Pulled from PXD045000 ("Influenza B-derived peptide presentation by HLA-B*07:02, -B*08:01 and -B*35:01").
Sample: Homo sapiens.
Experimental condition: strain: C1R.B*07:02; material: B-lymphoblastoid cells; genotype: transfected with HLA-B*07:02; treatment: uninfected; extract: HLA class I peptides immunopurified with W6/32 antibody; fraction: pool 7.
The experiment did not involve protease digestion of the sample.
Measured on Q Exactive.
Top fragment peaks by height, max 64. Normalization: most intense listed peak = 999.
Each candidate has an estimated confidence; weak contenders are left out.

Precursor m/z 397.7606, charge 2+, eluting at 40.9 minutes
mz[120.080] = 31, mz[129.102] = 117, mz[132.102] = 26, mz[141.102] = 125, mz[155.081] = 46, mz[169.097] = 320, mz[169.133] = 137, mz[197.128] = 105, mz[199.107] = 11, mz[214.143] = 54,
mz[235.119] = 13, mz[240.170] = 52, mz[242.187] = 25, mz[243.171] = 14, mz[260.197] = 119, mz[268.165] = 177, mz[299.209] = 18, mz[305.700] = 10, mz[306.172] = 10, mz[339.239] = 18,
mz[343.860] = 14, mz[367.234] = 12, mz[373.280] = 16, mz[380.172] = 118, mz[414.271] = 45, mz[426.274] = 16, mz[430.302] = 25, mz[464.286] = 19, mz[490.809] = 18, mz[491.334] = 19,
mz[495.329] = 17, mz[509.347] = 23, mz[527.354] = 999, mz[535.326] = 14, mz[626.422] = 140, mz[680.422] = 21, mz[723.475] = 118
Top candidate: APVPGIKI (99%)
PTMs: none | Mass error: +0.6 ppm | Cleavages seen: 7 of 7 | Neutral mass: 793.507 Da | Residues the ladder does not order: none
Marked peaks:
- y1+, 132.102
- a2+, 141.102
- PG internal, 155.081
- b2+, 169.097
- PV-CO internal, 169.133
- PV internal, 197.128
- a3+, 240.170
- y2-H2O+, 242.187
- y2-NH3+, 243.171
- y2+, 260.197
- b3+, 268.165
- GIK internal, 299.209
- VPGI internal, 367.234
- y3+, 373.280
- y4+, 430.302
- PVPGI internal, 464.286
- y5+, 527.354
- b6+, 535.326
- y6+, 626.422
- y7+, 723.475